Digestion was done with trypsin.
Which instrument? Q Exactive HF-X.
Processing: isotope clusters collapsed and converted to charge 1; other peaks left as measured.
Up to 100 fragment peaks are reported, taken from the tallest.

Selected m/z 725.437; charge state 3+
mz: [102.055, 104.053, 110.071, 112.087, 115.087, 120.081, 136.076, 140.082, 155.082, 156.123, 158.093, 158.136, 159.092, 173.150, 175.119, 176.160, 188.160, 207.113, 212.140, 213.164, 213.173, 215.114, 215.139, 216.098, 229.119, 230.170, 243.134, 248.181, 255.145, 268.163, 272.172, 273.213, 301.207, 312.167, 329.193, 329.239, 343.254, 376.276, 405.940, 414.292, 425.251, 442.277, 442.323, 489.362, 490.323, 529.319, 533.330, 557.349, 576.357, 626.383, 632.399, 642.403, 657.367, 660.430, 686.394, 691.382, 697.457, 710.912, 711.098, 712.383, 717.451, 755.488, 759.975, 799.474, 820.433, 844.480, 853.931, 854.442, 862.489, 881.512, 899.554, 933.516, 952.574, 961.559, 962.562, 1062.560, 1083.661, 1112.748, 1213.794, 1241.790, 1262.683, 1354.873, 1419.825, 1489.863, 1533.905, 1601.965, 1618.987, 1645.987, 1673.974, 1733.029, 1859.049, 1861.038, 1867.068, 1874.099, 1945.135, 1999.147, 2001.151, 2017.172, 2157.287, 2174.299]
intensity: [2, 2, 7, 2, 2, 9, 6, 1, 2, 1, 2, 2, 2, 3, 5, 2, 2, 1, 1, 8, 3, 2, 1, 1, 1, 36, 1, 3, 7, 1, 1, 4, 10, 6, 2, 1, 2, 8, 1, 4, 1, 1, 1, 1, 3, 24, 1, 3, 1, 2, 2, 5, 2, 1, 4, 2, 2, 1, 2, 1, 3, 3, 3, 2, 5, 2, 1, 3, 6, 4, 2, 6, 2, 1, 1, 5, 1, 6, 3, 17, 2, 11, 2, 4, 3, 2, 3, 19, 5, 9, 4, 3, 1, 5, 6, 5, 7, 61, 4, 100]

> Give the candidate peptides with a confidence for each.
- (tmt)-AIDLLK(tmt)EIYTNLGPR [very strong]

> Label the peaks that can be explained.
2174.30,prec
230.17,whole tag
529.32,b3
1645.99,y12
1241.79,b7
1354.87,b8
301.21,b1
1733.03,b11
255.15,y2-NH3
933.52,y8
312.17,y3-NH3
1112.75,b6
136.08,immonium Y
642.40,b4
820.43,y7
1062.56,y9
1874.10,y14
175.12,y1
414.29,b2
273.21,a1
1213.79,a7
755.49,b5
1618.99,b10
102.06,immonium E
158.09,y1-NH3
1601.97,b10-NH3
112.09,immonium R-NH3
329.19,y3
657.37,y6
1419.83,y10
272.17,y2
442.28,y4
425.25,y4-NH3

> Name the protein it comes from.
Ubiquitin carboxyl-terminal hydrolase 9X (USP9X, Q93008), residues 789 to 803 (other genes whose proteins hold it: 1).

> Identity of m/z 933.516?
mz=933.516; ion=y8; description=the last 8 residues (IYTNLGPR), charge 1+

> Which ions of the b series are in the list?
b1, b2, b3, b4, b5, b6, b7, b8, b10 and b11.

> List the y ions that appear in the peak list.
y1, y2, y3, y4, y6, y7, y8, y9, y10, y12 and y14.